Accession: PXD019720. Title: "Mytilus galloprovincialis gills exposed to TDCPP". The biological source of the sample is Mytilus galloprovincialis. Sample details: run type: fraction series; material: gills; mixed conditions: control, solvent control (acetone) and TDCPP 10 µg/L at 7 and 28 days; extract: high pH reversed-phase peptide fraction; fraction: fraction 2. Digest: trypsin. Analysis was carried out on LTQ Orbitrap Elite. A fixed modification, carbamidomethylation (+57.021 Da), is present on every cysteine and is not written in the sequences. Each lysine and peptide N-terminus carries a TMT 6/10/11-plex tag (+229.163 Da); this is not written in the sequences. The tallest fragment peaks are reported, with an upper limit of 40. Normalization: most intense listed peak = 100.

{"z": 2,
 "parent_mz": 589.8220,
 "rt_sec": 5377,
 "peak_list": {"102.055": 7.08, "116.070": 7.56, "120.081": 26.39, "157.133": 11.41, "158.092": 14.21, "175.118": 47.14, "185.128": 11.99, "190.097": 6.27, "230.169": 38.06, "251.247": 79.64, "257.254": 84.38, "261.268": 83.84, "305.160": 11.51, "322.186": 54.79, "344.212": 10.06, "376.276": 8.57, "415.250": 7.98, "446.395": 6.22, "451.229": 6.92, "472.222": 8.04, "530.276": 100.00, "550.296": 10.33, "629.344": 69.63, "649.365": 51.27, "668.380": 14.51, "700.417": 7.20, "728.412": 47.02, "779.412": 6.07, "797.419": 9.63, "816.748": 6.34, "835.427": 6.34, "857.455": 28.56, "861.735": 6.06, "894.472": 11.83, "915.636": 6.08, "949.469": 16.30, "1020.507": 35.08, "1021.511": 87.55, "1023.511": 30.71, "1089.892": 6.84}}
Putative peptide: NADVVEFR
Confidence: 99%
Modified residues: only the fixed ones
Elemental formula: C49[13C]4H84N13[15N]O16
Share of listed intensity explained: 50%
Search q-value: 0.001
Observed mass: 1177.629 Da
Marked peaks:
| m/z | ion |
|---|---|
| 175.118 | y1 |
| 322.186 | y2 |
| 451.229 | y3 |
| 550.296 | y4 |
| 649.365 | y5 |
| 835.427 | y7 |
| 344.212 | b1 |
| 415.250 | b2 |
| 530.276 | b3 |
| 629.344 | b4 |
| 728.412 | b5 |
| 857.455 | b6 |
| 158.092 | y1-NH3 |
| 305.160 | y2-NH3 |
| 700.417 | a5 |
| 102.055 | imm. E |
| 120.081 | imm. F |
| 230.169 | whole tag |